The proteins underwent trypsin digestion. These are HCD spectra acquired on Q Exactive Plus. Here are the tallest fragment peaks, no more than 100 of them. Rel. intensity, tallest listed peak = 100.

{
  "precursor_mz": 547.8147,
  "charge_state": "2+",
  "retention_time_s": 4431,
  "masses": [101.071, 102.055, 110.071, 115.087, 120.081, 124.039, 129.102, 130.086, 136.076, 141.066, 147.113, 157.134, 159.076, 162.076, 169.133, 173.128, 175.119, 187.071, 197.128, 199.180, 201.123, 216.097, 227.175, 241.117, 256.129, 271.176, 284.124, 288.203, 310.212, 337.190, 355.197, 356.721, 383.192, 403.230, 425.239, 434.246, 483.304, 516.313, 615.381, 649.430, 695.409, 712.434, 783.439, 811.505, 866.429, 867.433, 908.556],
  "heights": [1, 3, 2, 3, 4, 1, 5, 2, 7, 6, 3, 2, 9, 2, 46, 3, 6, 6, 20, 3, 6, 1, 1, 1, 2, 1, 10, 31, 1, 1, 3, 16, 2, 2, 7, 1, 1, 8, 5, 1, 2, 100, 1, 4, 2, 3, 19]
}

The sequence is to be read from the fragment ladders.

Precursor at m/z 547.8147 and 2+, hence neutral mass 1093.615 Da.

y series, C-terminal residue first, counted from water plus a proton (19.018):
y1 175.119: +156.101 = R
y2 288.203: +113.084 = L/I
y3 403.230: +115.027 = D
y4 516.313: +113.083 = L/I
y5 615.381: +99.068 = V
y6 712.434: +97.053 = P
y7 811.505: +99.071 = V
y8 908.556: +97.051 = P
Going from the last y ion to the whole peptide (MH+): 186.07 = a gap that fits W, or A + D, or E + G (order open)

In the b series, reading runs from the N-terminus and begins at a proton (1.007):
b 187.071: +186.064 = a gap that fits W, or A + D, or E + G (order open)
b 284.124: +97.053 = P
b 383.192: +99.068 = V

That gives [186.064 Da]PVPVLDLR; these steps do not settle the rest. Leu and Ile weigh the same, so both are written L.

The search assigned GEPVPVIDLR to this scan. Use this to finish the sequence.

Gap 186.064 -> GE (186.064)
Total: 1093.613 Da calculated, 1093.615 Da from the precursor.

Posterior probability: 0.99
Ions assigned:
712.434 → y6
169.133 → internal PV-CO
288.203 → y2
197.128 → internal PV
908.556 → y8
356.721 → y6^2+
284.124 → b3
159.076 → a2
516.313 → y4
425.239 → internal PVID
175.119 → y1
187.071 → b2
615.381 → y5
811.505 → y7
102.055 → Imm-E
355.197 → a4
695.409 → y6-NH3
403.230 → y3
383.192 → b4
256.129 → a3
310.212 → internal PVI
271.176 → y2-NH3